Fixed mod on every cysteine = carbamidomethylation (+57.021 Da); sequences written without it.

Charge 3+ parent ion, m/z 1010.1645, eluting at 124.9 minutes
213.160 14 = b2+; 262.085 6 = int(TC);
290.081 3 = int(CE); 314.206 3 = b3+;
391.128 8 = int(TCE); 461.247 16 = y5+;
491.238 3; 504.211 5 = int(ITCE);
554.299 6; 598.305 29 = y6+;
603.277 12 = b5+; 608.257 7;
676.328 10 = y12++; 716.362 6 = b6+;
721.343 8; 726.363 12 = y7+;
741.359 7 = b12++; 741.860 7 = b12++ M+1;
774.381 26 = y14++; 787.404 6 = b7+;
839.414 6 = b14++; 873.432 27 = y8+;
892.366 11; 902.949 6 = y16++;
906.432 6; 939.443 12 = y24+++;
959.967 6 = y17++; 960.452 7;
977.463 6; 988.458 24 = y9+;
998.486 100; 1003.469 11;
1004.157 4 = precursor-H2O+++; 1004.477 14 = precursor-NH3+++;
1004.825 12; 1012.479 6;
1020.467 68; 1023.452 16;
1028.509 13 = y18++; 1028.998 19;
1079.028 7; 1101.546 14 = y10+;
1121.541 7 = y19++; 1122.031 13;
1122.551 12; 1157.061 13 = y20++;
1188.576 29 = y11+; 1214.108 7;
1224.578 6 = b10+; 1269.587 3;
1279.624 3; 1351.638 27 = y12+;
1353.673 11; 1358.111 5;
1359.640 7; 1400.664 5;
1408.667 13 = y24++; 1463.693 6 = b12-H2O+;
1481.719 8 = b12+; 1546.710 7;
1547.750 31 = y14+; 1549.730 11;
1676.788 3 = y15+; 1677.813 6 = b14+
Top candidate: VITCEIAWHNKEPVYSLDFQHGTAGR
Estimated confidence: 99%
Also possible: none
Modifications: only the fixed ones
Elemental formula: C135H202N38O40S
Error: +1.8 ppm
Intensity explained: 54%
Cleavages seen: 18 of 25
Protein: Chromatin assembly factor 1 subunit B (CHAF1B, Q13112)
Protein's organism: Homo sapiens

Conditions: Sample from Homo sapiens. Sample conditions: strain: LoVo. Digestion enzyme: trypsin. Note that fragmentation was by HCD.